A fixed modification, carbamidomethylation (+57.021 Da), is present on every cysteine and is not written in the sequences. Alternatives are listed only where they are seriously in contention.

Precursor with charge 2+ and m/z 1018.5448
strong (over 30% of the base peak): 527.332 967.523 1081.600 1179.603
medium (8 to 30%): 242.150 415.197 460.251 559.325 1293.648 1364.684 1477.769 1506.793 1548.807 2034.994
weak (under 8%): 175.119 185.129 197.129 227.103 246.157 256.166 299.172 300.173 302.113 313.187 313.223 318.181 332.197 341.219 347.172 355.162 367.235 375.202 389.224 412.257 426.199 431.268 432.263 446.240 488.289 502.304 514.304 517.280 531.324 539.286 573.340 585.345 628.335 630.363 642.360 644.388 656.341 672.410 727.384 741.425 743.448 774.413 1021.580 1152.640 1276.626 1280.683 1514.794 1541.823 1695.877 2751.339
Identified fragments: y1 +R = 175.119 | y2 +A = 246.157 | y5 +PAI = 527.332 | y6 +D = 642.360 | y7 +V = 741.425 | y9 +PE = 967.523 | y11 +PD = 1179.603 | y12 +N = 1293.648 | y13 +A = 1364.684 | y14 +L = 1477.769 | y15 +A = 1548.807 | y16 +F = 1695.877 | b3 +GAI = 242.150 | b4 +V = 341.219 | b5 +F = 488.289 | b6 +A = 559.325 | b7 +L = 672.410 | b8 +A = 743.448 | y12-NH3 = 1276.626 | a4 = 313.223 | int(AI) = 185.129 | int(PE) = 227.103 | int(ALA) = 256.166 | int(LAN) = 299.172 | int(VFA) = 318.181 | int(FAL) = 332.197 | int(AIVF) = 431.268
Likeliest peptide: GAIVFALANPDPEVDPAIAR
Chance of being right: 99%
Molecular formula: C92H146N24O28
Share of listed intensity explained: 65%
Protein match: NAD-dependent malic enzyme (SRIMR7_25460, A0ABY3Z5E4)
Neutral mass: 2035.075 Da

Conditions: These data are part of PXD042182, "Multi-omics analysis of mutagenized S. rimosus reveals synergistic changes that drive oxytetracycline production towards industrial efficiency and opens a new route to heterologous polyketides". Origin (species): Streptomyces rimosus subsp. rimosus. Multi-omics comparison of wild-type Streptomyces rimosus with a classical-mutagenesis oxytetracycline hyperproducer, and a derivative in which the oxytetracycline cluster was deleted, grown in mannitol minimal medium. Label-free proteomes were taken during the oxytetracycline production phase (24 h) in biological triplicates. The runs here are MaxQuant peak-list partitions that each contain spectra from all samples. Conditions of this sample: material: cells. For digestion, trypsin was used. Mass spectrometer: Q Exactive HF. Charge deconvolution was applied to those fragments whose charge was readable.